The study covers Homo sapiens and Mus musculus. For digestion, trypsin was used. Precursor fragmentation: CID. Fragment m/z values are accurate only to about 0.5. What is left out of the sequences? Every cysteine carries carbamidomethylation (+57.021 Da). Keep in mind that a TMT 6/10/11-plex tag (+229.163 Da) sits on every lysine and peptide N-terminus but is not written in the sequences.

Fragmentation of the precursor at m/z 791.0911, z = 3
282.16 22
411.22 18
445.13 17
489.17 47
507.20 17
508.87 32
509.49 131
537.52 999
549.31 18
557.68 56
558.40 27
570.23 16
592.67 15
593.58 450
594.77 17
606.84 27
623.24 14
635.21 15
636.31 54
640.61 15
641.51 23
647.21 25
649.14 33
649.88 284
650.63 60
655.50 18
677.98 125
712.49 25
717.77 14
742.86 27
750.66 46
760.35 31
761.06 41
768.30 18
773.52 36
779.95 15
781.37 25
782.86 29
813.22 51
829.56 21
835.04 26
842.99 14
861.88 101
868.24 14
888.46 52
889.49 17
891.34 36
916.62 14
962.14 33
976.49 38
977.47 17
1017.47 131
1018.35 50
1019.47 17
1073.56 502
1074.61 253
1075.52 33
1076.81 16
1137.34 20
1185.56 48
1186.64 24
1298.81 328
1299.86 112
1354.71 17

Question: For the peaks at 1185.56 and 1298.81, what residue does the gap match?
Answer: The gap is 113.25, which matches leucine or isoleucine (L/I), residue mass 113.08.

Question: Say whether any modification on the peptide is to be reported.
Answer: Negative.

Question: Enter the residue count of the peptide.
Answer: Residue count: 17.

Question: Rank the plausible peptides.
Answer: TQGMIQEPALPPGWEMK - 99%

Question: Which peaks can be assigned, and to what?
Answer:
mz,ion
509.49,b7(2+)
537.52,y7(2+)
557.68,b8(2+)
593.58,b9(2+) or y8(2+)
636.31,y3
647.21,b4
649.88,b10(2+)
677.98,y10(2+)
742.86,y11(2+)
760.35,b5
888.46,b6
889.49,b6+i
976.49,y6
977.47,y6+i
1017.47,b7
1018.35,b7+i
1073.56,y7
1074.61,y7+i
1185.56,b9
1298.81,b10
1299.86,b10+i
1354.71,y10

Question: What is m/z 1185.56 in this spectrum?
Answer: The peak at m/z 1185.56 is the ion b9, which here means the first 9 residues (TQGMIQEPA), charge 1+.